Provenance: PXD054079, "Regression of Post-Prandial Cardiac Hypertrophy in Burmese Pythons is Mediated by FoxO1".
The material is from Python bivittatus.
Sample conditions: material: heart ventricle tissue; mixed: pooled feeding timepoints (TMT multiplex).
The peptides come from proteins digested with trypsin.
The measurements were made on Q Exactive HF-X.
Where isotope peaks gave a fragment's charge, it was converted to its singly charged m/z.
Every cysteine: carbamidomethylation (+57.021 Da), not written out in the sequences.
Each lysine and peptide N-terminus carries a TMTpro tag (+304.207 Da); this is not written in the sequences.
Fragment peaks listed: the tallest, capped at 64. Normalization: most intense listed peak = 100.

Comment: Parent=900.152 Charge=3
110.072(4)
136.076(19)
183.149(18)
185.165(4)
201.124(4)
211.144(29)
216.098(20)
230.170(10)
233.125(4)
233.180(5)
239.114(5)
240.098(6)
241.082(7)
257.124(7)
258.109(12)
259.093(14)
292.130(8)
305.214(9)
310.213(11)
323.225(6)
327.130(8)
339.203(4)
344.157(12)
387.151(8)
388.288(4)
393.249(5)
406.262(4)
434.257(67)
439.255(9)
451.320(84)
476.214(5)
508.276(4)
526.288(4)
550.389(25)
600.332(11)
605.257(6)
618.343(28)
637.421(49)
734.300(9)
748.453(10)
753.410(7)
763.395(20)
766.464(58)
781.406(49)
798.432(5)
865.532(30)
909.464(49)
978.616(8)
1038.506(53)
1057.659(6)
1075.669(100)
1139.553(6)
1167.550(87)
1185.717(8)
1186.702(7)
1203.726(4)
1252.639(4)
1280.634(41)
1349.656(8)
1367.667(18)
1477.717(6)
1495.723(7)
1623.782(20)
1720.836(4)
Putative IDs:
* EPSYQEEISQQPLVESVK [0.99]
Modifications: only the fixed ones
Formula: C107[13C]14H194N24[15N]4O40
Theoretical neutral mass: 2697.4358 Da
Backbone bonds with an ion: 16 of 17
From protein: LIM domain only protein 7 isoform X3 (LMO7, A0A9F5IFL9)
Location: 781-798
Taxon: Python bivittatus
Stretches of unproven order: P2-S3
What each peak is:
imm(Y) 136.076
int(PL-CO) 183.149
int(IS) 201.124
int(PL) 211.144
int(SQ) 216.098
int(QE-H2O) 240.098
int(EE-H2O) 241.082
int(QQ) 257.124
int(QE) 258.109
int(EE) 259.093
int(YQ) 292.130
intact tag 305.214
y3-H2O++ 310.213
int(QPL) 339.203
int(SQQ) 344.157
int(QEE) 387.151
a1 406.262
b1 434.257
int(PLVE) 439.255
y1 451.320
int(PSYQ) 476.214
int(PLVES) 526.288
y2 550.389
b3-H2O 600.332
int(PSYQE) 605.257
b3 618.343
y3 637.421
int(PSYQEE) 734.300
y4-H2O 748.453
a4 753.410
b4-H2O 763.395
y4 766.464
b4 781.406
y5 865.532
b5 909.464
y6 978.616
b6 1038.506
y7-H2O 1057.659
y7 1075.669
a7 1139.553
b7 1167.550
y8-H2O 1185.717
y8-NH3 1186.702
y8 1203.726
a8 1252.639
b8 1280.634
b9-H2O 1349.656
b9 1367.667
b10-H2O 1477.717
b10 1495.723
b11 1623.782
b12 1720.836